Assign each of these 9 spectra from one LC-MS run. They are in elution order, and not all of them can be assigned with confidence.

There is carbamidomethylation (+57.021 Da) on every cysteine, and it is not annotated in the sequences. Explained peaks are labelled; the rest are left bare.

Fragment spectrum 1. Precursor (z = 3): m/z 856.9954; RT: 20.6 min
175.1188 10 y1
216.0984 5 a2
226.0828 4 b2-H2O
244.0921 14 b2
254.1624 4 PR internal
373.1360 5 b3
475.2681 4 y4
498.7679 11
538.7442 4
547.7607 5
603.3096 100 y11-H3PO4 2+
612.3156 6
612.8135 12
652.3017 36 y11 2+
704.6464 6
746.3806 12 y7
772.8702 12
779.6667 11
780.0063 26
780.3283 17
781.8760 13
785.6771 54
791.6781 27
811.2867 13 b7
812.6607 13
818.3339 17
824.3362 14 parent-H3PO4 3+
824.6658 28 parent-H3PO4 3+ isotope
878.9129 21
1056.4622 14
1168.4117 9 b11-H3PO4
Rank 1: NEEDEGHSNSS(+79.97)PRHS(+79.97)EAATAQR (prob. 0.70) or NEEDEGHS(+79.97)NSS(+79.97)PRHSEAATAQR (prob. 0.05) or NEEDEGHS(+79.97)NSSPRHS(+79.97)EAATAQR (prob. 0.05)
Localization is not certain.

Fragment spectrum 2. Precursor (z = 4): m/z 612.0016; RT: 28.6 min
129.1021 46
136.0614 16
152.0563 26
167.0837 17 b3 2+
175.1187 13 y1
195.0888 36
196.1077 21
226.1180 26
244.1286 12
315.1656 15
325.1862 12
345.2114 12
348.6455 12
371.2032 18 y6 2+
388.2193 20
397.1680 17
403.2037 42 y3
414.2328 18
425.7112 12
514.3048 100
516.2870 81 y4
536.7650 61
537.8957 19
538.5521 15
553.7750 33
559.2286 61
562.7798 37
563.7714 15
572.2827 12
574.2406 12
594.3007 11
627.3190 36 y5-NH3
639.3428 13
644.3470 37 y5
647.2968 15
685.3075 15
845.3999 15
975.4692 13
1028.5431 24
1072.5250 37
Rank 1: GM(+15.99)KDDKEEEEDGTGS(+79.97)PQLNNR (prob. 0.65) or GM(+15.99)KDDKEEEEDGT(+79.97)GSPQLNNR (prob. 0.25)
Localization is not certain.
From protein: Beta-arrestin-1 (ARRB1, P49407)
Protein positions: 398-418

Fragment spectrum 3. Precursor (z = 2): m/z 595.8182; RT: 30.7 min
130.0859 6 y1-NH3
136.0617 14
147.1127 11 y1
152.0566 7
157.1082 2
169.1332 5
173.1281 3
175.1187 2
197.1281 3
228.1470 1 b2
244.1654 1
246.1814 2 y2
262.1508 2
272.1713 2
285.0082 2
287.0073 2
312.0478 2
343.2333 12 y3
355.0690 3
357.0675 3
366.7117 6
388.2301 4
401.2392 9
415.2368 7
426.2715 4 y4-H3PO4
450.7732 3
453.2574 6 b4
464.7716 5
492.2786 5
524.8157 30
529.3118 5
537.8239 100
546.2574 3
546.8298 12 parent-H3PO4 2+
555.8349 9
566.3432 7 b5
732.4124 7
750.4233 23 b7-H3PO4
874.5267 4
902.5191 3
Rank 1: RAPQITT(+79.97)PVK (prob. 0.90) or RAPQIT(+79.97)TPVK (prob. 0.10)
Localization is not certain.
Mods: phosphorylation on T7
Calculated mass: 1189.6220 Da
Matched intensity: 25%
From protein: Reticulon-1 (RTN1, Q16799)
Protein positions: 273-282

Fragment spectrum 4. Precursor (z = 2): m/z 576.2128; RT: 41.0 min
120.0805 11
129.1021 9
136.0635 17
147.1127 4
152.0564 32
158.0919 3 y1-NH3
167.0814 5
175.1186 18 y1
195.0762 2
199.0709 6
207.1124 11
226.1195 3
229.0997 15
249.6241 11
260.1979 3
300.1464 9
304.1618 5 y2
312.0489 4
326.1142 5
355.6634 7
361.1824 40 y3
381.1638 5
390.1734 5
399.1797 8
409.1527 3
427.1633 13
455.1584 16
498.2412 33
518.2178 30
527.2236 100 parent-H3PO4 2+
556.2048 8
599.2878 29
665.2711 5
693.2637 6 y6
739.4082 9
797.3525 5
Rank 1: KS(+79.97)YDCGGER (prob. 0.50) or KSY(+79.97)DCGGER (prob. 0.50)
Localization is not certain.
From protein: Isoform 2 of Izumo sperm-egg fusion protein 1 (IZUMO1, Q8IYV9-2)
Protein positions: 161-169

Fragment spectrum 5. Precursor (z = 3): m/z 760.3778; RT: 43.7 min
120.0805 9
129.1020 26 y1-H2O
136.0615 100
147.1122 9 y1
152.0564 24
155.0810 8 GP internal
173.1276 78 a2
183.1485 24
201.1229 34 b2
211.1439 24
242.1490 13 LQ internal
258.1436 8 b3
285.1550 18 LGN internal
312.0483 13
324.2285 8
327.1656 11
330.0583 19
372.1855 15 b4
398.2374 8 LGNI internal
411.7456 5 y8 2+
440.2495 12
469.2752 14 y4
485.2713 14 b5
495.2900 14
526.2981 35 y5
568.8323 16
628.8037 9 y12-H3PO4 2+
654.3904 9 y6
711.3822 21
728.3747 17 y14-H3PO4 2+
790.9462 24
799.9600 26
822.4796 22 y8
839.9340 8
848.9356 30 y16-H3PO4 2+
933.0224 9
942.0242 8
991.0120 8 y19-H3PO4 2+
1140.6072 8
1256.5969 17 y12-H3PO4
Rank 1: SLGNILQAKPTS(+79.97)S(+79.97)PAKGPPQK (prob. 0.45) or SLGNILQAKPT(+79.97)SS(+79.97)PAKGPPQK (prob. 0.40) or SLGNILQAKPT(+79.97)S(+79.97)SPAKGPPQK (prob. 0.10)
Localization is not certain.
From protein: Treacle protein (TCOF1, Q13428)
Protein positions: 571-591

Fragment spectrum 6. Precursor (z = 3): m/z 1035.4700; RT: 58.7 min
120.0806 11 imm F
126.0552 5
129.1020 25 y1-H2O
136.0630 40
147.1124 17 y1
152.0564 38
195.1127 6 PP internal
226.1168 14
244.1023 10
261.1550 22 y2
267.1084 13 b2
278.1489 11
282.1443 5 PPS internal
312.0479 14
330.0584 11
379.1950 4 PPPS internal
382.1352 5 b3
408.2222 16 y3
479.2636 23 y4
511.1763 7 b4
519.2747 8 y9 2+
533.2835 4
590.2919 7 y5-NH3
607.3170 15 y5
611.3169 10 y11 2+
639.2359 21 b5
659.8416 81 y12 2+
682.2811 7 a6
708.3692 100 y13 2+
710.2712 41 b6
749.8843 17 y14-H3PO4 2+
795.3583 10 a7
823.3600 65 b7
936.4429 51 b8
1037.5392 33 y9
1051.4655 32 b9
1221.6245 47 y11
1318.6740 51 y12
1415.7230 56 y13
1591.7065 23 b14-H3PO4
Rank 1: HEDEQALLDQNSQT(+79.97)PPPSPFSVQAFNK (prob. 0.50) or HEDEQALLDQNS(+79.97)QTPPPSPFSVQAFNK (prob. 0.45)
Localization is not certain.
From protein: E3 ubiquitin-protein ligase MYCBP2 (MYCBP2, O75592)
Protein positions: 2670-2696

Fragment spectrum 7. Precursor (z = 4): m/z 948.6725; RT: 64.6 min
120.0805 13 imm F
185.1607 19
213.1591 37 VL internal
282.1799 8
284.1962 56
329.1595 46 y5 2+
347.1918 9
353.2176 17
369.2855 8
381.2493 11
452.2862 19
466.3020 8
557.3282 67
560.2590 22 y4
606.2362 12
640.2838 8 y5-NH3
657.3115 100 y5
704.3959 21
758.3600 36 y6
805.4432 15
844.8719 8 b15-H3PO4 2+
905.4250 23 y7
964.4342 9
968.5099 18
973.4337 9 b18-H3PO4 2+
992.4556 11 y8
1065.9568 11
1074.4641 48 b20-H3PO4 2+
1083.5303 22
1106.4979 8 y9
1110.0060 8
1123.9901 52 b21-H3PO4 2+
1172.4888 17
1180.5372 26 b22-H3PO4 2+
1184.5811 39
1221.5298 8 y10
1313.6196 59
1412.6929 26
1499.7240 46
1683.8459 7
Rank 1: MSFS(+79.97)SNLNHYGMTHVASVSDVLLDNSFTPPCQR (prob. 0.30) or MS(+79.97)FSSNLNHYGMTHVASVSDVLLDNSFTPPCQR (prob. 0.25) or MSFSS(+79.97)NLNHYGMTHVASVSDVLLDNSFTPPCQR (prob. 0.20) or MSFSSNLNHYGMT(+79.97)HVASVSDVLLDNSFTPPCQR (prob. 0.10)
Localization is not certain.

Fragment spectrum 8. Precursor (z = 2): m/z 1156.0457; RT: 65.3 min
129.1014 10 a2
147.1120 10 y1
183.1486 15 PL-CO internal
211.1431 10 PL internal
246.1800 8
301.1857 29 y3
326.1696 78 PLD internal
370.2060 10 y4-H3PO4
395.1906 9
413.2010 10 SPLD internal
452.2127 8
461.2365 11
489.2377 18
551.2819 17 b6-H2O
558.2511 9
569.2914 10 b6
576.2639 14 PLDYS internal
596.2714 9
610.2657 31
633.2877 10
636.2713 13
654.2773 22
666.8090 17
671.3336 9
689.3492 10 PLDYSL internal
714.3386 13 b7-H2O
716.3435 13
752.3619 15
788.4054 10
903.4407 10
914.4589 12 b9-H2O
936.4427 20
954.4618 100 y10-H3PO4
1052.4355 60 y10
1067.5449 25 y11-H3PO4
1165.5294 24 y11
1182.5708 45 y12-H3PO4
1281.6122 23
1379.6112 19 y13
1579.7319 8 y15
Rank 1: VGSPLDYSLVDLPSTNGQS(+79.97)PGK (prob. 0.85)
Mods: phosphorylation on S19
Calculated mass: 2310.0781 Da
Matched intensity: 67%
From protein: Remodeling and spacing factor 1 (RSF1, Q96T23)
Protein positions: 1357-1378

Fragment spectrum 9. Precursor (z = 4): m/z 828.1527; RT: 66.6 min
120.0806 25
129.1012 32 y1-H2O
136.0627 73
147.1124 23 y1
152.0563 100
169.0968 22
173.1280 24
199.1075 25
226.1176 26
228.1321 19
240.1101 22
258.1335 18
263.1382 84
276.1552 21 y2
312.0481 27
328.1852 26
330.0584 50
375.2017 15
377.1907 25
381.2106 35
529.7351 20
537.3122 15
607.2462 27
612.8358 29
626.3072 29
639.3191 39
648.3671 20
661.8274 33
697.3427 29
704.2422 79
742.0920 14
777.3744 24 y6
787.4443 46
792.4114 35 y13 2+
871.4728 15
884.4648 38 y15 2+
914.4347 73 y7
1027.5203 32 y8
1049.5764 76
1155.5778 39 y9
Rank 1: EQS(+79.97)PSQHGKDPASLLASELVQLHMQLEEK (prob. 0.65) or EQSPS(+79.97)QHGKDPASLLASELVQLHMQLEEK (prob. 0.20)
Localization is not certain.
From protein: Calmodulin-regulated spectrin-associated protein 1 (CAMSAP1, Q5T5Y3)
Protein positions: 860-888

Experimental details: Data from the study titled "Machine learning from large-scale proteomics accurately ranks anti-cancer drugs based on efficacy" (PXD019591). Source species: Homo sapiens. Sample details: material: cancer cell line. enzyme=trypsin. Instrument = Q Exactive Plus.